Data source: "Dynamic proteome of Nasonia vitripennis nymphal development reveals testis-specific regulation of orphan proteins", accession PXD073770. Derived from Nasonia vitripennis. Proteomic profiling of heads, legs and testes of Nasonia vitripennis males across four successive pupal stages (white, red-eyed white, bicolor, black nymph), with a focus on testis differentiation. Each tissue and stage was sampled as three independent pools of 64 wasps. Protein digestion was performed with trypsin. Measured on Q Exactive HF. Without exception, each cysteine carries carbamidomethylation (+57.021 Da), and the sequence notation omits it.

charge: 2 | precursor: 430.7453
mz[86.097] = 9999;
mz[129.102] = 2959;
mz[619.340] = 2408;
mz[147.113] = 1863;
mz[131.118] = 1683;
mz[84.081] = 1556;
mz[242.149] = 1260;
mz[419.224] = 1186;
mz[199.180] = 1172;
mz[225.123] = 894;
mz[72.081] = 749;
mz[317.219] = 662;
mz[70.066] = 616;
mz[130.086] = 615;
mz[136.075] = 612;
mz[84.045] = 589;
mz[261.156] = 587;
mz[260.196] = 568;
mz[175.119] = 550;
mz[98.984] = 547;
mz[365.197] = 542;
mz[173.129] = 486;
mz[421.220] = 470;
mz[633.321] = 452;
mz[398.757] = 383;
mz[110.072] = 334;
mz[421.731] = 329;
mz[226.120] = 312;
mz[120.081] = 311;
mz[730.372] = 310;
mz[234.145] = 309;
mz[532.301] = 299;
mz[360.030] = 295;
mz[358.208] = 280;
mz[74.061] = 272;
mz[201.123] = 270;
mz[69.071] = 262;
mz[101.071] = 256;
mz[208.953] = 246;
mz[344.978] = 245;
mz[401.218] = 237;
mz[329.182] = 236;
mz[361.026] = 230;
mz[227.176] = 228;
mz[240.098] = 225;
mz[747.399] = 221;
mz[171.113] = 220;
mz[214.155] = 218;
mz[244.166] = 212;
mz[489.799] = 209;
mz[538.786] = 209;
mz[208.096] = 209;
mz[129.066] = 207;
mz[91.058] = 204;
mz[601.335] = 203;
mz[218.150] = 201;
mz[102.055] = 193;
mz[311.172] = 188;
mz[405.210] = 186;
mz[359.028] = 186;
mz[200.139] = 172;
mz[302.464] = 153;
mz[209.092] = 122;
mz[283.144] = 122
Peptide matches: {"IQSIGTNK": "99%"}
Modified residues: none | Elemental formula: C36H65N11O13 | Mass error: -0.3 ppm | Precursor neutral mass: 859.476 Da
Fragment assignments:
imm. T 74.061
imm. Q-NH3 84.045
imm. K-NH3 84.081
imm. L/I 86.097
imm. Q 101.071
y1-H2O 129.102
y1-NH3 130.086
y1 147.113
internal-IG 171.113
internal-SI-CO 173.129
internal-SI 201.123
a2 214.155
b2-NH3 225.123
b2 242.149
y2 261.156
b3-H2O 311.172
b3 329.182
y7-H2O++ 365.197
y4-H2O 401.218
y4 419.224
y6-H2O 601.335
y6 619.340
y7-NH3 730.372
y7 747.399